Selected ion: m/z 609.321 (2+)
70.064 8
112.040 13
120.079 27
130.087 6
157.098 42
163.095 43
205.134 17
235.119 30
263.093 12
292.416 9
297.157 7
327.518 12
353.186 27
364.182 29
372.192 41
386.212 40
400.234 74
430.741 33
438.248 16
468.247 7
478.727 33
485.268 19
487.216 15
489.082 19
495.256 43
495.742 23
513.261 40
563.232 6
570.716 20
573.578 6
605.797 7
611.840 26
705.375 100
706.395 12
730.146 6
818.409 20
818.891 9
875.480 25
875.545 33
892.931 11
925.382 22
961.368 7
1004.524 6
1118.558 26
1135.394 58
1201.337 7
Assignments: 400.234 [y3 +PQR], 705.375 [y6 +PHA], 875.480 [y8 +GI], 438.248 [y8 2+], 1004.524 [y9 +E], 1118.558 [y11 +GG], 157.098 [b2 +VG], 513.261 [b6], 818.409 [b9 +PHA], 495.256 [b6-H2O], 485.268 [a6], 297.157 [internal APQ], 70.064 [P immonium]
Best match: VGGEGIPHAPQR, secure
PTMs: none
Formula: C52H84N18O16
Protein: Golgi associated RAB2B interactor family member 3 (GARIN3, A0A9L0SY79)
Organism: Equus caballus
Order not shown by the fragments: G5-I6, P7-A9, P10-R12

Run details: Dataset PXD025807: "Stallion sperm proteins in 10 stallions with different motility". The origin of the sample is Equus caballus. Proteolysis: trypsin. Fragment ions were generated by CID.